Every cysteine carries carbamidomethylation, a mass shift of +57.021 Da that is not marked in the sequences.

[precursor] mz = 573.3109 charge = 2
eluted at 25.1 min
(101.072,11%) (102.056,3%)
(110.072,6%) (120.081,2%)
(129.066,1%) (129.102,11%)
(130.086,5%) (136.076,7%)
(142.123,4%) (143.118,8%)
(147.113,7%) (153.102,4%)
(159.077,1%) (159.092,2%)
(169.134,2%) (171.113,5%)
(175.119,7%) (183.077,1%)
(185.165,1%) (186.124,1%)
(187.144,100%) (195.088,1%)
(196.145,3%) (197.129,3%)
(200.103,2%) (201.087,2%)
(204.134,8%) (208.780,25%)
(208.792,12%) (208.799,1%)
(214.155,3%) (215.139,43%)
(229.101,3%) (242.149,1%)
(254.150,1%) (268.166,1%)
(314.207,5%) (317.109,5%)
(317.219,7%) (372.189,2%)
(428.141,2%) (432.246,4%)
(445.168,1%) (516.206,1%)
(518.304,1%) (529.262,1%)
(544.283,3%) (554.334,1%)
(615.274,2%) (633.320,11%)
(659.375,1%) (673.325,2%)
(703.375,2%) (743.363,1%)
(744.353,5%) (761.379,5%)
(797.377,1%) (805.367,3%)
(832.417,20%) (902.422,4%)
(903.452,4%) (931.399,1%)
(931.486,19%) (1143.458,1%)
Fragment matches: y1 = 147.113 | y2 = 204.134 | y3 = 317.219 | y4 = 432.246 | y6 = 633.320 | y7 = 761.379 | y8 = 832.417 | y9 = 931.486 | b2 = 215.139 | b3 = 314.207 | y1-H2O = 129.102 | y1-NH3 = 130.086 | y2-H2O = 186.124 | y5-NH3 = 529.262 | y7-H2O = 743.363 | y7-NH3 = 744.353 | y7-H2O++ = 372.189 | b2-H2O = 197.129 | a2 = 187.144 | internal-VA-CO = 143.118 | internal-VA = 171.113 | internal-AQ = 200.103 | internal-SND = 317.109 | internal-QSND = 445.168 | Imm-Q = 101.072
Potential peptides: {"TIVAQSNDLGK": 0.99}
Chemical formula: C48H84N14O18; Precursor mass error: -1.4 ppm; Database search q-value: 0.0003; Neutral mass: 1144.607 Da

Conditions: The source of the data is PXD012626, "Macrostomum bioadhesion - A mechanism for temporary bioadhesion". The sample comes from Macrostomum lignano. Conditions of this sample: strain: DV1; material: tail tissue; extract: deglycosylated. The protein sample was treated with trypsin for digestion. These are HCD spectra acquired on Q Exactive.